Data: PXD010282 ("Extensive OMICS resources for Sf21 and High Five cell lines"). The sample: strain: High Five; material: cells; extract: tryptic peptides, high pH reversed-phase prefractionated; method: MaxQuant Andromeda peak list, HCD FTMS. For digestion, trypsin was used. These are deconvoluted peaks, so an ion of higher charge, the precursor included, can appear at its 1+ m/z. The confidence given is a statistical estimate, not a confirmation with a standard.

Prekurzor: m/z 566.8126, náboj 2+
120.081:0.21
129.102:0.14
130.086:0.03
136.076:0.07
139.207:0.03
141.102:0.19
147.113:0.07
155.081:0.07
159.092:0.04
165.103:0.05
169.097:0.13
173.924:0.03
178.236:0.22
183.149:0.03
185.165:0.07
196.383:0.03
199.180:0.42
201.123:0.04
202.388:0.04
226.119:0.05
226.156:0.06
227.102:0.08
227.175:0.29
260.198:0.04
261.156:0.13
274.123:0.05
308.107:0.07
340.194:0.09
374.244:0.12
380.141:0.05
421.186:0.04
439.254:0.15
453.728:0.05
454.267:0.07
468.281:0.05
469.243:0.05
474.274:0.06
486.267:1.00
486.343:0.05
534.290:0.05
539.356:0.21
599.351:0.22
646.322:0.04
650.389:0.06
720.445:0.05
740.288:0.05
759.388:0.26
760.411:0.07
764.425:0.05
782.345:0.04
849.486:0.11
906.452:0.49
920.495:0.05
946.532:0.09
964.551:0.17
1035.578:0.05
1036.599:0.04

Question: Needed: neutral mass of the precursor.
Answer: M = (m/z − 1.00728) × 2 = 1131.611 Da.

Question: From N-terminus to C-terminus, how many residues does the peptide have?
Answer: Residues: 9.

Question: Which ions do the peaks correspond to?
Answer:
y1 147.113
y2 261.156
y4 486.267
y5 599.351
y6 759.388
y7 906.452
y7++ 453.728
b2 227.175
b3 374.244
y1-H2O 129.102
y1-NH3 130.086
y4-NH3 469.243
a2 199.180
PQ internal 226.119
C(+57.02)I internal 274.123
FC(+57.02) internal 308.107
immonium F 120.081

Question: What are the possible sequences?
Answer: LLFC(+57.02)IPQNK
ID confidence: 0.99
Runners-up: none

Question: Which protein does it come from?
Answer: SFRICE_002659 (SFRICE_002659, A0A2H1W5M2, Spodoptera frugiperda), residues 981 to 989; number of other genes with the same peptide: 2.